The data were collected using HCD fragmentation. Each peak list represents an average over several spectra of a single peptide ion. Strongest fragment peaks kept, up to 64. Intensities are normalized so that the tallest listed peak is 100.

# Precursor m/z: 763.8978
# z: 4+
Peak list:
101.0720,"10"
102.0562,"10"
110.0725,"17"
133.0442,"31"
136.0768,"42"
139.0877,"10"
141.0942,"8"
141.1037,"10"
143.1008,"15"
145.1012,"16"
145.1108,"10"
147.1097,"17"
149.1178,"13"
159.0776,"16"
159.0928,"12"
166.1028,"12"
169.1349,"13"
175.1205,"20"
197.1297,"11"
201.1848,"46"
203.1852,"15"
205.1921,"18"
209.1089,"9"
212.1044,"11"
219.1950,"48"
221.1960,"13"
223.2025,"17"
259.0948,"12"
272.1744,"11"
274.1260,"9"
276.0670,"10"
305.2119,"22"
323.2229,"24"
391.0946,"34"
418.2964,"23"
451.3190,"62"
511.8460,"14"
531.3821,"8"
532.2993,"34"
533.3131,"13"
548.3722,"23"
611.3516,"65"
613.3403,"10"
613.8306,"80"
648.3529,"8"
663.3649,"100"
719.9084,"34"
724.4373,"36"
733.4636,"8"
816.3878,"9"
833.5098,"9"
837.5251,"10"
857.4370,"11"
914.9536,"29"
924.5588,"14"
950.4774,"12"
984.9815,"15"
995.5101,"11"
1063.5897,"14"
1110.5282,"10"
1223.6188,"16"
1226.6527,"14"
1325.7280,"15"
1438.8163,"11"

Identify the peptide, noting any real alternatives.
{"[iTRAQ8plex]-REWSSLYVIC[Carbamidomethyl]DDASAASLLC[Carbamidomethyl]K[iTRAQ8plex]": 0.99}

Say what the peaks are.
imm. E = 102.06 | imm. C(cam) = 133.04 | imm. Y = 136.08 | internal AS = 159.08 | imm. W = 159.09 | internal IC[Carbamidomethyl] = 274.13 | internal C[Carbamidomethyl]D = 276.07 | tag ion = 305.21 | internal C[Carbamidomethyl]DD = 391.09 | y1 = 451.32 | b6²⁺ = 532.30 | y2 = 611.35 | b7²⁺ = 613.83 | b8²⁺ = 663.36 | b9²⁺ = 719.91 | y3 = 724.44 | y4 = 837.53 | b11²⁺ = 857.44 | b12²⁺ = 914.95 | y5 = 924.56 | b14-H2O²⁺ = 984.98 | y15²⁺ = 995.51 | b6 = 1063.59 | y19-NH3²⁺ = 1223.62 | b7 = 1226.65 | b8 = 1325.73 | b9 = 1438.82